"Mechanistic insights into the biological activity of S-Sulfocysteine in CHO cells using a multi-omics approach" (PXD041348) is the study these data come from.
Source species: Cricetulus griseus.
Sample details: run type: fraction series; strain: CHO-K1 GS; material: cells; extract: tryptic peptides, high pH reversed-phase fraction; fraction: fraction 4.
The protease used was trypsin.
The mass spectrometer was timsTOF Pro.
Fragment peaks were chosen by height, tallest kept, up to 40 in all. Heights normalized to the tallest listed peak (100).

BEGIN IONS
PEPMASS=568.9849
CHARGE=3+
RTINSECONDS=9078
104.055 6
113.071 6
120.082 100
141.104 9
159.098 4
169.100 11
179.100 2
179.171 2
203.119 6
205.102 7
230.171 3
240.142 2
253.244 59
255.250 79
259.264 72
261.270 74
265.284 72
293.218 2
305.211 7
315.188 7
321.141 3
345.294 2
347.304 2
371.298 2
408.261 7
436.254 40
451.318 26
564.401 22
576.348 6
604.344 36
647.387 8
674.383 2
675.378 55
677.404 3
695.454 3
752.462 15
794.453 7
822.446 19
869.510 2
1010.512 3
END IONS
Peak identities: 120.082 is immonium F | 305.211 is whole tag | 408.261 is a1 | 436.254 is b1 | 451.318 is y1 | 564.401 is y2 | 576.348 is a3 | 604.344 is b3 | 647.387 is a4 | 675.378 is b4 | 752.462 is y4 | 794.453 is a5 | 822.446 is b5 | 1010.512 is b7
Sequences that fit:
#1 (+304.21)-MPAAFMGMLK(+304.21)	99%
Modifications: a TMTpro tag on the N-terminus and a TMTpro tag on K10
Chemical formula: C65[13C]14H131N13[15N]4O17S3
Theoretical neutral mass: 1703.9422 Da
Precursor mass error: -5.5 ppm
Share of listed intensity explained: 44%
Cleavages seen: 8 of 9
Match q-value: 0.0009
Observed mass: 1703.933 Da